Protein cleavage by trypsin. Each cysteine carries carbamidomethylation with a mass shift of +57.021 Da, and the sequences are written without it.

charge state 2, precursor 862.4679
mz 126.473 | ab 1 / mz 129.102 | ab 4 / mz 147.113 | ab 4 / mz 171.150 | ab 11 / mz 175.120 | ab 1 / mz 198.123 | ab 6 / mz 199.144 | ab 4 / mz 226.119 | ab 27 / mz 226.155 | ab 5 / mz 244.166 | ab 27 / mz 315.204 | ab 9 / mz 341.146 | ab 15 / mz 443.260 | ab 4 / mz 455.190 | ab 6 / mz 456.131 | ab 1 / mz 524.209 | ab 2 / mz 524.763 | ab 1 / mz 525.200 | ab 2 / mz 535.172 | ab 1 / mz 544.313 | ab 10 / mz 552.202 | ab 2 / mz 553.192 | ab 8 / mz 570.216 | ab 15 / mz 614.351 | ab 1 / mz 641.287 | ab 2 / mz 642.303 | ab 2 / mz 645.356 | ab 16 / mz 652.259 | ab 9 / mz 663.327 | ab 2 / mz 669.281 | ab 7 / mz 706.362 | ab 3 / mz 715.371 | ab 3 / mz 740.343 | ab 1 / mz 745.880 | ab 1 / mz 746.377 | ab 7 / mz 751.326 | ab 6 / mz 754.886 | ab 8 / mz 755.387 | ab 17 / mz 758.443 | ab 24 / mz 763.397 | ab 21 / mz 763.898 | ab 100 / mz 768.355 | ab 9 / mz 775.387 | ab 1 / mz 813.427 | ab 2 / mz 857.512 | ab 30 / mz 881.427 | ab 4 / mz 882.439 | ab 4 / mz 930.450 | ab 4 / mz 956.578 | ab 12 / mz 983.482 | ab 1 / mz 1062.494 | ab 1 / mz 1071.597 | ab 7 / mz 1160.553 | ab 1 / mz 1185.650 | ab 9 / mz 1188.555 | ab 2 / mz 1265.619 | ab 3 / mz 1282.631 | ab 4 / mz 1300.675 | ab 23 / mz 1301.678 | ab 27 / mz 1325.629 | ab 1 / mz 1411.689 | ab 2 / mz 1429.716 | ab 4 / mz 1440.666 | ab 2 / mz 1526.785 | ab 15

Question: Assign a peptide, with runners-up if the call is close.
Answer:
- VVPQDNDVVLTTQAPK | firm, 99%

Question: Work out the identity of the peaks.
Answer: {"y1-H2O": 129.10, "y1": 147.11, "a2": 171.15, "int PQ-CO": 198.12, "b2": 199.14, "int PQ": 226.12, "y2-H2O": 226.16, "y2": 244.17, "y3": 315.20, "int PQD": 341.15, "y4": 443.26, "int PQDN": 455.19, "y5": 544.31, "int PQDND": 570.22, "y6": 645.36, "int PQDNDV": 669.28, "y13-NH3++": 706.36, "b7-NH3": 751.33, "y14-NH3++": 754.89, "y7": 758.44, "y14++": 763.40, "b7": 768.36, "y8": 857.51, "y9": 956.58, "y10": 1071.60, "y11": 1185.65, "y12": 1300.68, "y12 isotope": 1301.68}